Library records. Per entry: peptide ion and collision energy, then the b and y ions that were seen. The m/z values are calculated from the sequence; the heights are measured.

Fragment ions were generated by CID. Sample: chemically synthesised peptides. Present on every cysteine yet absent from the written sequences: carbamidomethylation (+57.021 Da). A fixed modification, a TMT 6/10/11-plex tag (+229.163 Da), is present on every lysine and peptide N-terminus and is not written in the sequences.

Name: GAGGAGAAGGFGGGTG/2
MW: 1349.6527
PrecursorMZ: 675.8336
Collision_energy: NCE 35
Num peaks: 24
234.108 4 y3
287.192 2 b1
291.130 2 y4
348.151 26 y5
358.229 9 b2
415.250 8 b3
472.272 11 b4
495.220 19 y6
543.309 26 b5
552.241 17 y7
600.330 34 b6
609.263 74 y8
742.405 96 b8
751.337 8 y10
799.426 28 b9
808.358 17 y11
856.447 34 b10
879.396 6 y12
936.417 11 y13
993.438 15 y14
1003.516 100 b11
1060.537 23 b12
1117.559 15 b13
1174.580 11 b14

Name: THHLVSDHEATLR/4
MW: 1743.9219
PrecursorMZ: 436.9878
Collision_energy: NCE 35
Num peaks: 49
175.119 23 y1
195.129 1 y3^2
230.648 7 y4^2
234.642 2 b2^2
240.145 2 b4^3
242.801 1 y6^3
273.168 3 b5^3
281.144 3 y7^3
288.203 31 y2
295.169 4 y5^2
302.178 2 b6^3
303.172 56 b3^2
310.154 2 y8^3
331.218 6 b1
340.521 3 b7^3
343.177 4 y9^3
359.714 56 b4^2
363.698 34 y6^2
380.872 3 y10^3
386.207 53 b8^3
389.251 24 y3
409.248 24 b5^2
421.212 58 y7^2
426.558 100 y11^3
429.221 38 b9^3
452.764 21 b6^2
460.288 62 y4
464.728 21 y8^2
468.277 73 b2
472.244 15 y12^3
486.583 14 b11^3
510.277 66 b7^2
514.262 74 y9^2
524.277 14 b12^3
570.804 73 y10^2
578.807 32 b8^2
589.330 38 y5
605.336 9 b3
639.333 5 y11^2
643.328 1 b9^2
678.847 2 b10^2
707.863 1 y12^2
718.420 4 b4
726.389 3 y6
729.370 1 b11^2
817.488 2 b5
841.416 2 y7
928.448 3 y8
1019.547 1 b7

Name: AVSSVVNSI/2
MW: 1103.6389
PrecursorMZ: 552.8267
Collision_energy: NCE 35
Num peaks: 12
219.134 5 y2
333.177 9 y3
400.276 1 b2
432.245 5 y4
487.308 100 b3
531.314 5 y5
574.340 1 b4
673.408 19 b5
705.378 1 y7
772.477 24 b6
886.520 13 b7
973.552 1 b8

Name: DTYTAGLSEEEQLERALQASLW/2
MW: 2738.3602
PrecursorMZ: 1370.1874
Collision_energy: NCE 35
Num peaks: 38
446.245 7 b2
476.250 1 y4
609.308 15 b3
710.356 15 b4
717.393 2 y6
781.393 29 b5
838.414 29 b6
851.426 1 y14^2
944.531 28 y8
951.498 28 b7
976.476 17 b15^2
979.995 2 y17^2
1011.995 9 b16^2
1015.513 2 y18^2
1038.531 19 b8
1066.037 3 y19^2
1068.536 34 b17^2
1073.574 16 y9
1132.566 100 b18^2
1147.569 3 y20^2
1167.573 54 b9
1186.658 14 y10
1198.092 15 y21^2
1211.600 89 b20^2
1268.142 62 b21^2
1296.616 30 b10
1314.716 22 y11
1425.658 32 b11
1443.759 22 y12
1553.717 18 b12
1572.802 26 y13
1666.801 7 b13
1701.844 13 y14
1788.876 26 y15
1795.844 15 b14
1901.960 6 y16
1951.945 3 b15
1958.982 35 y17

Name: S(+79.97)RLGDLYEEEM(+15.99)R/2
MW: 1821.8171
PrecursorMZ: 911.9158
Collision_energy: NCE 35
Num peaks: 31
322.154 7 y2
397.169 4 b1
451.197 11 y3
476.247 3 b6^2
493.218 1 y7^2
550.732 1 y8^2
553.270 4 b2
557.778 3 b7^2
579.243 1 y9^2
580.240 15 y4
622.300 2 b8^2
635.785 15 y10^2
666.354 4 b3
686.821 4 b9^2
709.282 7 y5
713.835 6 y11^2
723.375 20 b4
751.342 4 b10^2
838.402 52 b5
872.345 50 y6
951.486 2 b6
985.430 100 y7
1100.456 6 y8
1114.550 3 b7
1157.478 6 y9
1243.592 12 b8
1270.562 4 y10
1372.635 9 b9
1426.663 6 y11
1501.677 10 b10
1648.713 3 b11

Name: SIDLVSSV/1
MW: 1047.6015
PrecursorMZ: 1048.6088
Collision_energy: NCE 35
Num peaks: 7
317.202 5 b1
430.286 10 b2
545.313 100 b3
658.397 61 b4
757.466 54 b5
844.498 15 b6
931.530 7 b7

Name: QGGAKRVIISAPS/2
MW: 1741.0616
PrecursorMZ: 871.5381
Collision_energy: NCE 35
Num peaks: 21
358.229 3 b1
528.838 8 b6^2
543.309 1 b4
578.372 9 b7^2
634.914 22 b8^2
635.906 11 y10^2
691.456 35 b9^2
692.927 6 y12^2
734.972 58 b10^2
770.490 100 b11^2
819.017 13 b12^2
842.509 4 y8
900.567 2 b5
1155.736 1 b7
1199.767 2 y9
1268.820 2 b8
1327.826 1 y11
1381.904 2 b9
1384.847 7 y12
1468.936 1 b10
1539.974 3 b11

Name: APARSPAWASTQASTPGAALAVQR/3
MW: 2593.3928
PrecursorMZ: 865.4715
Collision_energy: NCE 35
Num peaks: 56
301.207 14 b1
303.178 10 y2
313.203 2 b4^2
329.206 7 y6^2
356.719 2 b5^2
398.260 2 b2
402.246 5 y3
441.761 7 y9^2
473.283 17 y4
492.285 9 y10^2
533.803 7 b8^2
569.322 22 b9^2
571.320 2 y12^2
586.367 9 y5
612.838 19 b10^2
635.349 7 y13^2
657.404 5 y6
663.362 3 b11^2
712.430 3 b5
727.391 69 b12^2
728.441 24 y7
729.389 14 y15^2
762.910 83 b13^2
764.908 3 y16^2
785.463 14 y8
806.426 24 b14^2
856.950 34 b15^2
880.520 9 b7
882.516 100 y9
905.476 3 b16^2
933.987 3 b17^2
941.992 7 y19^2
969.505 17 b18^2
983.563 29 y10
985.508 2 y20^2
1005.024 21 b19^2
1061.566 17 b20^2
1063.559 9 y21^2
1066.599 7 b8
1070.595 43 y11
1097.084 21 b21^2
1137.637 9 b9
1141.632 22 y12
1146.619 3 b22^2
1147.604 57 y23^2
1210.648 21 b23^2
1224.669 5 b10
1269.691 5 y13
1325.716 7 b11
1370.739 21 y14
1453.775 3 b12
1457.771 14 y15
1528.808 2 y16
1611.844 2 b14
1712.892 10 b15
1882.977 3 y19

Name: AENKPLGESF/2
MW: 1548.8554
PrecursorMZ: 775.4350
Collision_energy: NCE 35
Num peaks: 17
253.118 1 y2
301.207 5 b1
430.250 15 b2
499.805 5 b5^2
544.293 9 b3
556.347 38 b6^2
584.858 27 b7^2
625.335 1 y9^2
649.319 100 y6
692.895 36 b9^2
901.551 28 b4
998.604 1 b5
1006.577 9 y7
1111.688 2 b6
1120.620 18 y8
1168.709 1 b7
1249.663 6 y9